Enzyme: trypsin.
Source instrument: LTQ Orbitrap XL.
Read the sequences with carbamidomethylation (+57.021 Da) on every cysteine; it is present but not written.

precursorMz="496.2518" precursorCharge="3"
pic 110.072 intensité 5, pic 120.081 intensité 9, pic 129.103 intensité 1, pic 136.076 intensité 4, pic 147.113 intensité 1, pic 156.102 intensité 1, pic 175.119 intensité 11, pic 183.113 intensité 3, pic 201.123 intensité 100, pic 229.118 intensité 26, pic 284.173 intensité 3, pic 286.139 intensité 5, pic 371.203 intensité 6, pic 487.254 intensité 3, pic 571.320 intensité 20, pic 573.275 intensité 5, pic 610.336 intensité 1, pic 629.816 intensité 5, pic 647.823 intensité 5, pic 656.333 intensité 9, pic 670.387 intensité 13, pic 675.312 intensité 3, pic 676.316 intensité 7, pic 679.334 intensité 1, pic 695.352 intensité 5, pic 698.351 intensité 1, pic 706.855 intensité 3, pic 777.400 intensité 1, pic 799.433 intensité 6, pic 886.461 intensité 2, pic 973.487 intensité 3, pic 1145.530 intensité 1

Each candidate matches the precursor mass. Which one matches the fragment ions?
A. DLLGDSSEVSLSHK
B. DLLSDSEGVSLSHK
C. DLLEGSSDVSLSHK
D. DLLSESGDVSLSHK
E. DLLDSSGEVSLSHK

Option A. Ion types: b and y; matched: 12 for A, 9 for B, 9 for C, 9 for D and 10 for E.

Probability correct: 99%
Assignments: 110.072 is immonium H; 129.103 is y1-H2O; 147.113 is y1; 201.123 is a2; 229.118 is b2; 284.173 is y2; 286.139 is internal-LGD; 371.203 is y3; 487.254 is y9++; 571.320 is y5; 573.275 is y11++; 629.816 is y12++; 670.387 is y6; 799.433 is y7; 886.461 is y8; 973.487 is y9